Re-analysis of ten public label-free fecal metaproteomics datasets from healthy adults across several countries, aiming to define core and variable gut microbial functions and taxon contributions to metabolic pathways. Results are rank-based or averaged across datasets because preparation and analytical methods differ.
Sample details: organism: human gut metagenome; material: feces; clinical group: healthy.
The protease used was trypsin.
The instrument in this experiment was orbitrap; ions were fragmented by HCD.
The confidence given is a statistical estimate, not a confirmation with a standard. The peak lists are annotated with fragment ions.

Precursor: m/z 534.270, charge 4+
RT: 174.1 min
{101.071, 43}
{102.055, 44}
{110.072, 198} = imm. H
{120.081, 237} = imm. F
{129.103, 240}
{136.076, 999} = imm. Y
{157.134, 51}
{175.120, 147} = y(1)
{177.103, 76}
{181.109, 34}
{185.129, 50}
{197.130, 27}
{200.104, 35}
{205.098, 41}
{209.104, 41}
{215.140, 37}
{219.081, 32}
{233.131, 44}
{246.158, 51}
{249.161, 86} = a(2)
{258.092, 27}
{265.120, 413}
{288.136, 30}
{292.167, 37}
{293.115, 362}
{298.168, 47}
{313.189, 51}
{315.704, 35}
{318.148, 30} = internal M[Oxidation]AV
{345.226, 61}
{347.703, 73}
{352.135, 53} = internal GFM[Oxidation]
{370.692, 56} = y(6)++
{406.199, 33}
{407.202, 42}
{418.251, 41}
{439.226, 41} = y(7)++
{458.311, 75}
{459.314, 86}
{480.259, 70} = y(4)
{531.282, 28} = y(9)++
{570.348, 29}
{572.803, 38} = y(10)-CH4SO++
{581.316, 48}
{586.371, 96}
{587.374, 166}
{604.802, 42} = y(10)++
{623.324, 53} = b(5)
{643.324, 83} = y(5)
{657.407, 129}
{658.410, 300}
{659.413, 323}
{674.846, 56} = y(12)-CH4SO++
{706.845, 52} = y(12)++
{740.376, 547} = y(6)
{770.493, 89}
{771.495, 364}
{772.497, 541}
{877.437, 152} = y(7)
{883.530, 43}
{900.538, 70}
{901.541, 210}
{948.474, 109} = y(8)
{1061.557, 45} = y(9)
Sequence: LYKM[Oxidation]AVGFM[Oxidation]LAHPYGFTR, probability 99%
Modified residues: oxidation on M4 and oxidation on M9
Formula: C100H148N24O24S2
Bonds covered: 10 of 17
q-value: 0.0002
Neutral mass: 2133.051 Da
Stretches of unproven order: L1-A5, G7-F8, G15-T17